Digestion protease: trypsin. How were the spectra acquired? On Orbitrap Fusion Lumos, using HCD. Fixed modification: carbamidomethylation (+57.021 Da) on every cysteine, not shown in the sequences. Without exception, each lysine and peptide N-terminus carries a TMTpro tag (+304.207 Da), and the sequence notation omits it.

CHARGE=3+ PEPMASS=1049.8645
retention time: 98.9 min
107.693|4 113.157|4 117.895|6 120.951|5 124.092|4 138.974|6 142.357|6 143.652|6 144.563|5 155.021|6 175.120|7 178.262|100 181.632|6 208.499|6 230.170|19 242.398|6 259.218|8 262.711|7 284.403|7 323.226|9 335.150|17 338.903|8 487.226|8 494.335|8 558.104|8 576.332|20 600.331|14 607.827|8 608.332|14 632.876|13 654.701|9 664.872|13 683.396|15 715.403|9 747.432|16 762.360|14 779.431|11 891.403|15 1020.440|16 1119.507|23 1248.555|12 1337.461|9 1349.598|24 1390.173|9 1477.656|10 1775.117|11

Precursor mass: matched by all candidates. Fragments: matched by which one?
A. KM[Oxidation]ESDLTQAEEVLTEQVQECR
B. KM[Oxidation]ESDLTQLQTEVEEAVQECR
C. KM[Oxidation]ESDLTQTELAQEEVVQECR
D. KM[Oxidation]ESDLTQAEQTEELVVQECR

The answer is B. A count of matched b and y ions gives 6 for A, 13 for B, 6 for C and 6 for D.

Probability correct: 99%
Fragment annotation: 175.120 [y1], 335.150 [y2], 762.360 [y6], 891.403 [y7], 1020.440 [y8], 1119.507 [y9], 1248.555 [y10], 1349.598 [y11], 1477.656 [y12], 608.332 [b5^2], 664.872 [b6^2], 715.403 [b7^2], 779.431 [b8^2]